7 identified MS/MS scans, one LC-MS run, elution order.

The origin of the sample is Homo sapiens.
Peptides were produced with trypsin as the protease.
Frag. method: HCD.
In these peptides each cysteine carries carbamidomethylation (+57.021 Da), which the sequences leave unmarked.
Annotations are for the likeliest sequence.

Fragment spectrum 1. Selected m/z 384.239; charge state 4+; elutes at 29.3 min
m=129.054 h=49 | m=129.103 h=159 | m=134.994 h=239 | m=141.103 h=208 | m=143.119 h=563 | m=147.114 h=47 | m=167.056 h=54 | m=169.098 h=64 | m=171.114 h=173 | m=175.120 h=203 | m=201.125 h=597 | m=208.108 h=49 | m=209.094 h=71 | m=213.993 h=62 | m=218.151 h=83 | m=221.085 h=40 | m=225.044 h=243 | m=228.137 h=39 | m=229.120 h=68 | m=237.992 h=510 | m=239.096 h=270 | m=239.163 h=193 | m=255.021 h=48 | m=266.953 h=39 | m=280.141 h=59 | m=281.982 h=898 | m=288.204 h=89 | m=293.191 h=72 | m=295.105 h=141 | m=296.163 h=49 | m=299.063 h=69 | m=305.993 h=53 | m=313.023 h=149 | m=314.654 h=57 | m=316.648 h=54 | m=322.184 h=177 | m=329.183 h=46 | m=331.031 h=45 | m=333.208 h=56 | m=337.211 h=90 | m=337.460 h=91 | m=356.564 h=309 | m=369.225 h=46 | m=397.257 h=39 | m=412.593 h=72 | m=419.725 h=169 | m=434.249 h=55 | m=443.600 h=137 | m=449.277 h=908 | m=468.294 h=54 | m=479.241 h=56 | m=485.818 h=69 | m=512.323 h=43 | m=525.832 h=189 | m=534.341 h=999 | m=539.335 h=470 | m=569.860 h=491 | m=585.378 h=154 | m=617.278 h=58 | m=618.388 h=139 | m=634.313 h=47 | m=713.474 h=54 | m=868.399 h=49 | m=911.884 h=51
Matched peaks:
143.119 a2
171.114 b2
175.120 y1
288.204 y2
293.191 y5(2+)
356.564 y9(3+)
412.593 y11(3+)
485.818 y8(2+)
525.832 y9-NH3(2+)
534.341 y9(2+)
569.860 y10(2+)
585.378 y5
618.388 y11(2+)
713.474 y6
Proposed sequence: AVQPAPTRKPTVIR
Confidence in the match: 0.99
Modified residues: none; From protein: SH3 domain-containing protein 19 (SH3D19, Q5HYK7); Protein positions: 247-260

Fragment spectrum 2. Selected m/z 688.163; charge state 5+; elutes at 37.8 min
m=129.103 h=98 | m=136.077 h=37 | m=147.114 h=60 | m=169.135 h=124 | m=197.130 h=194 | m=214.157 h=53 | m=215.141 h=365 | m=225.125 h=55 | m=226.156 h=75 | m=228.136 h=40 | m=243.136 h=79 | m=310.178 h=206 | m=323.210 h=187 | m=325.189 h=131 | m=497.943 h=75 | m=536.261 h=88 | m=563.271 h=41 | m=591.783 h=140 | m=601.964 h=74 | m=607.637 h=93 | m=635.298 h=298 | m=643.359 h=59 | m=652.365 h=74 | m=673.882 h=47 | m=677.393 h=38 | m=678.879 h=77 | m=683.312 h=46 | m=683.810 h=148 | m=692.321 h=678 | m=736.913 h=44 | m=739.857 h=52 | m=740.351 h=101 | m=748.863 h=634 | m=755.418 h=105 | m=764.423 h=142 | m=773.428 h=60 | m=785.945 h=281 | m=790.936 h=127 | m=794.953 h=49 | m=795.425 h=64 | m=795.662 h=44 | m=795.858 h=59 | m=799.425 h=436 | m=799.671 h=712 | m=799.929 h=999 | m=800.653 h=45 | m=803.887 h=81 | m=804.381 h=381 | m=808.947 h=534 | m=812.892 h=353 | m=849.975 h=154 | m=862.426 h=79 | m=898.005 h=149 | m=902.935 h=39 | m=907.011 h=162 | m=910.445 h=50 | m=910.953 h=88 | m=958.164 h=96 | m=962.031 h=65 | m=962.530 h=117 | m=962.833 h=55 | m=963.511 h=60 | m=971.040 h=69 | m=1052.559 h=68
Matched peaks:
129.103 y1-H2O
136.077 imm Y
147.114 y1
169.135 int PV-CO
197.130 int PV
215.141 a2
225.125 b2-H2O
226.156 int PK
228.136 int VQ
243.136 b2
310.178 y2
323.210 int PPK
325.189 int PVQ
563.271 y9(2+)
591.783 y10(2+)
607.637 y16(3+)
635.298 y11(2+)
677.393 b12-H2O(2+)
683.312 y12-H2O(2+)
683.810 y12-NH3(2+)
692.321 y12(2+)
739.857 y13-H2O(2+)
740.351 y13-NH3(2+)
748.863 y13(2+)
764.423 b14-H2O(2+)
773.428 b14(2+)
803.887 y14-H2O(2+)
804.381 y14-NH3(2+)
808.947 b15(2+)
812.892 y14(2+)
862.426 y15(2+)
898.005 b17-H2O(2+)
907.011 b17(2+)
910.445 y7
910.953 y16(2+)
958.164 y26(3+)
962.031 b18-H2O(2+)
962.530 b18-NH3(2+)
971.040 b18(2+)
Proposed sequence: ELPPKPLSRPQQSSAPVQLNSGSQSNRNEYK
Confidence in the match: 0.90
Modified residues: none; From protein: SH3 domain-containing YSC84-like protein 1 (SH3YL1, Q96HL8); Protein positions: 237-267

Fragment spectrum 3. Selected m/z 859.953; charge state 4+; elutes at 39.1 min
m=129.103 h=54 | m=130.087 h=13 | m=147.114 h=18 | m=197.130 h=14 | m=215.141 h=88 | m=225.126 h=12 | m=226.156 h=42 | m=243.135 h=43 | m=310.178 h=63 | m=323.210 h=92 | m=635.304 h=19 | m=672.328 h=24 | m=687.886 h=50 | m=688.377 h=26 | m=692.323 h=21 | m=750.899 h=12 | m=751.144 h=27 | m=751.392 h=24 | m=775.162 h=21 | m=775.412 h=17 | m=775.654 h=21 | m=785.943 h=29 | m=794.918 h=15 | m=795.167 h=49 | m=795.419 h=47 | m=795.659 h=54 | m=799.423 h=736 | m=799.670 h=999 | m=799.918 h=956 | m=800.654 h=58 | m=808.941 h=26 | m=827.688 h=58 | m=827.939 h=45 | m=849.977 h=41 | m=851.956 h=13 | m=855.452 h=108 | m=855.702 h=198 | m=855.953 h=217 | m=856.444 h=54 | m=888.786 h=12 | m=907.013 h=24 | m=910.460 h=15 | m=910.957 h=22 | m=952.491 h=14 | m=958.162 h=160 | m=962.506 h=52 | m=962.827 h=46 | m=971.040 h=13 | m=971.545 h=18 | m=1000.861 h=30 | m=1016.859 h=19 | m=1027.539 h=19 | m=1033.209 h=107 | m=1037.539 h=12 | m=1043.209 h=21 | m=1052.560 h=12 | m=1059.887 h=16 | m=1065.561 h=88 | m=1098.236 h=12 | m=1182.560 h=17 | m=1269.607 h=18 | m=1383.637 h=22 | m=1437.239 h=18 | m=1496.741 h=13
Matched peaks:
129.103 y1-H2O
130.087 y1-NH3
147.114 y1
215.141 a2
225.126 b2-H2O
243.135 b2
310.178 y2
323.210 int PPK
635.304 y11(2+)
692.323 y12(2+)
775.162 y28(4+)
775.412 y28(4+) M+1
799.423 y29(4+)
799.670 y29(4+) M+1
799.918 y29(4+) M+2
808.941 b15(2+)
827.688 y30(4+)
827.939 y30(4+) M+1
855.452 parent-H2O(4+)
855.702 parent-NH3(4+)
855.953 parent-NH3(4+) M+1
907.013 b17(2+)
910.957 y16(2+)
958.162 y26(3+)
971.040 b18(2+)
971.545 b18(2+) M+1
1000.861 y27(3+)
1033.209 y28(3+)
1043.209 b29(3+)
1065.561 y29(3+)
1182.560 y10
1269.607 y11
1383.637 y12
1496.741 y13
Proposed sequence: ELPPKPLSRPQQSSAPVQLNSGSQSNRNEYK
Confidence in the match: 0.90
Modified residues: none; From protein: SH3 domain-containing YSC84-like protein 1 (SH3YL1, Q96HL8); Protein positions: 237-267

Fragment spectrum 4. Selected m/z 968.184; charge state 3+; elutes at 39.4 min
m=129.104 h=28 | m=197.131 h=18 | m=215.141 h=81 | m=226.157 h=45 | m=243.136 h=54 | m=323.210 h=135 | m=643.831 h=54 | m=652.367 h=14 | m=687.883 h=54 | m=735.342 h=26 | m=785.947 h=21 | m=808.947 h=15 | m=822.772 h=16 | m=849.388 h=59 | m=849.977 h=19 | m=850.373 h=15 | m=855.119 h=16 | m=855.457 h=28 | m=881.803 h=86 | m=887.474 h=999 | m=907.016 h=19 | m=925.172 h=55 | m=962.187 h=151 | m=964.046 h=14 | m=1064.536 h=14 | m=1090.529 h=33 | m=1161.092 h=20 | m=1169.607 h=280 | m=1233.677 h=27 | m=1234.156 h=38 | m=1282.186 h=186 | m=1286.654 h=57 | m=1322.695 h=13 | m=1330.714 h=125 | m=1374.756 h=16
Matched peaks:
197.131 int PV
215.141 a2
226.157 int PK
243.136 b2
323.210 int PPK
643.831 y12(2+)
735.342 y7
808.947 b15(2+)
849.388 y8
855.119 y24(3+)
855.457 y24(3+) M+1
887.474 y25(3+)
907.016 b17(2+)
925.172 y26(3+)
962.187 parent-H2O(3+)
1064.536 y20(2+)
1090.529 y10
1161.092 y22-NH3(2+)
1169.607 y22(2+)
1282.186 y24(2+)
1286.654 y12
1330.714 y25(2+)
Proposed sequence: ELPPKPLSRPQQSSAPVQLNSGSQSNR
Confidence in the match: 0.90
Modified residues: none; From protein: SH3 domain-containing YSC84-like protein 1 (SH3YL1, Q96HL8); Protein positions: 237-263

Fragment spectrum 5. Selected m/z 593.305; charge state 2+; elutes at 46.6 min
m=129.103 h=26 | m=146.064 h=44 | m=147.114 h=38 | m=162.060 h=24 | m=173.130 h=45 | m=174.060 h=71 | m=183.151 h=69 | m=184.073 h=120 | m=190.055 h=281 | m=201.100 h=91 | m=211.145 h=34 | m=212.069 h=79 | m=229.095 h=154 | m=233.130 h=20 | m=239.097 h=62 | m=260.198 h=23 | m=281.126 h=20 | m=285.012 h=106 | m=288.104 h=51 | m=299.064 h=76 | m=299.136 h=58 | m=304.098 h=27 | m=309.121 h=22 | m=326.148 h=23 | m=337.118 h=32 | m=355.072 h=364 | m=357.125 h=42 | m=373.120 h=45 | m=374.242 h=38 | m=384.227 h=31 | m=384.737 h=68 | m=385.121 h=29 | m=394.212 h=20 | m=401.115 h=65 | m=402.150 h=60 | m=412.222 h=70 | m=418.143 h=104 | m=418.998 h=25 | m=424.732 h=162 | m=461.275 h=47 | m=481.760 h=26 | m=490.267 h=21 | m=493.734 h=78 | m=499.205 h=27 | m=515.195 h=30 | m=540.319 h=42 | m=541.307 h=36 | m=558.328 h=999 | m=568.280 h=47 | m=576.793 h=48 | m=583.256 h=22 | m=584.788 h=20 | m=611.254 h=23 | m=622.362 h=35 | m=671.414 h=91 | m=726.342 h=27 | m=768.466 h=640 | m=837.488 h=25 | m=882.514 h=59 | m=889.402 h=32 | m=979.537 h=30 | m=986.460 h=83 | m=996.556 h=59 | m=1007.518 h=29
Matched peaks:
129.103 y1-H2O
147.114 y1
162.060 a1
183.151 int PI-CO
190.055 b1
201.100 int NN-CO
211.145 int PI
229.095 int NN
260.198 y2
281.126 int PSN-H2O
299.136 int PSN
304.098 b2
326.148 int NNP
374.242 y3
384.737 y7(2+)
401.115 b3-NH3
412.222 int IPSN
418.143 b3
461.275 y4
490.267 y9-NH3(2+)
515.195 b4
540.319 y5-H2O
541.307 y5-NH3
558.328 y5
584.788 parent-NH3(2+)
611.254 b5-NH3
622.362 int PIPSNL
671.414 y6
768.466 y7
882.514 y8
996.556 y9
Proposed sequence: (ac)-M(ox)NNPIPSNLK
Confidence in the match: 0.99
Modified residues: acetylation on the N-terminus and oxidation on M1; From protein: SH3 domain-containing YSC84-like protein 1 (SH3YL1, Q96HL8); Protein positions: 1-10

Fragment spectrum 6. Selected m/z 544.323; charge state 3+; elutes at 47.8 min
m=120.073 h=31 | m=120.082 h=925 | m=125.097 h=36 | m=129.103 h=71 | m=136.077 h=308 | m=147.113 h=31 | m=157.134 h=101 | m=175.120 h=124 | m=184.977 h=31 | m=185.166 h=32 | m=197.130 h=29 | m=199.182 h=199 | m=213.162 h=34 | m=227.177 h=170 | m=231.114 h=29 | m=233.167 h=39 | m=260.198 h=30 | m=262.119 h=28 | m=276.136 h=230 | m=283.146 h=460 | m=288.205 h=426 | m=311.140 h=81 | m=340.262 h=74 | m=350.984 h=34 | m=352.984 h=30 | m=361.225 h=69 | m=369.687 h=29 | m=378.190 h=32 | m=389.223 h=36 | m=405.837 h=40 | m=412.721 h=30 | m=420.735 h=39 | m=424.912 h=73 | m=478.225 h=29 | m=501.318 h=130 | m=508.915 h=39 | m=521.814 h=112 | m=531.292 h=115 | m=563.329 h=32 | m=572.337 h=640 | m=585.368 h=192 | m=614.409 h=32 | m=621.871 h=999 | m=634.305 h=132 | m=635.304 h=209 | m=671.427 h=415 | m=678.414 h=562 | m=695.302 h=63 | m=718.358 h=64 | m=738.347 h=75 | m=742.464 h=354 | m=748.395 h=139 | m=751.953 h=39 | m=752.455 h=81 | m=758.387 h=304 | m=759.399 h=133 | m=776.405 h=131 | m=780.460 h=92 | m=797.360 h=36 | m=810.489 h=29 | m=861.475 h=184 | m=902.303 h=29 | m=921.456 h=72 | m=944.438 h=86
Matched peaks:
120.082 imm F
175.120 y1
185.166 int LV-CO
213.162 int LV
276.136 b3
361.225 a4
389.223 b4
521.814 y11(2+)
563.329 y12-H2O(2+)
572.337 y12(2+)
614.409 y6
621.871 y13(2+)
678.414 y14(2+)
751.953 y15(2+)
780.460 y16(2+)
Proposed sequence: AGFLVTARGGSGIVVAR
Confidence in the match: 0.95
Modified residues: none; From protein: SH3 domain-containing YSC84-like protein 1 (SH3YL1, Q96HL8); Protein positions: 55-71

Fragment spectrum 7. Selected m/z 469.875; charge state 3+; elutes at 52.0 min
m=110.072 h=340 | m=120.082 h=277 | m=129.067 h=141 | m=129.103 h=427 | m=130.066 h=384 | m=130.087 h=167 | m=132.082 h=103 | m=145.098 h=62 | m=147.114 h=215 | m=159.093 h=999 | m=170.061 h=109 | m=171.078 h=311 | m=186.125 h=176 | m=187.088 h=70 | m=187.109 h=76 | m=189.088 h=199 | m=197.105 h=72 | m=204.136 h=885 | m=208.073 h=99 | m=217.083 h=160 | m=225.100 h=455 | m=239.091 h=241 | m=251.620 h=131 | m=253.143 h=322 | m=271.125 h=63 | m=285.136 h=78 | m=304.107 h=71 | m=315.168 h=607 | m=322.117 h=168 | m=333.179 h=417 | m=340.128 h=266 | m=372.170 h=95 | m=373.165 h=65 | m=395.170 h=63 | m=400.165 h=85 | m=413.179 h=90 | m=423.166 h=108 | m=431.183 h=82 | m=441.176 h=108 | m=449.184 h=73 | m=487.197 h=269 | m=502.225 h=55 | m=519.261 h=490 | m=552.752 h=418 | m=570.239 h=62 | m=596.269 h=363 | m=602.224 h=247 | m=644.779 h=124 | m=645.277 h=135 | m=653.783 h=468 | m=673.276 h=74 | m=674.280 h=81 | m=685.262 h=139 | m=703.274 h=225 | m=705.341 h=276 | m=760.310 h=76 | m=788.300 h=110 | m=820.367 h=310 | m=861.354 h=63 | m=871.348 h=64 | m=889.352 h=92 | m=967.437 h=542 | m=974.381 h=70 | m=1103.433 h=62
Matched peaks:
110.072 imm H
120.082 imm F
129.103 y1-H2O
130.087 y1-NH3
147.114 y1
159.093 imm W
186.125 y2-H2O
187.109 y2-NH3
189.088 a2
197.105 int SH-CO
204.136 y2
217.083 b2
225.100 int SH
251.620 y4-NH3(2+)
285.136 int HF
315.168 y3-H2O
322.117 int DSH-H2O
333.179 y3
340.128 int DSH
372.170 int SHF
400.165 int HFD
413.179 a4
423.166 b4-H2O
441.176 b4
449.184 int FDW
487.197 int DSHF
519.261 y4
552.752 y8(2+)
570.239 b5-H2O
596.269 y9(2+)
644.779 y10-H2O(2+)
645.277 y10-H2O(2+) M+1
653.783 y10(2+)
685.262 b6-H2O
703.274 b6
705.341 y5
820.367 y6
861.354 a7
871.348 b7-H2O
889.352 b7
967.437 y7
Proposed sequence: TDSHFDWWEGK
Confidence in the match: 0.99
Modified residues: none; From protein: SH3 domain-containing YSC84-like protein 1 (SH3YL1, Q96HL8); Protein positions: 316-326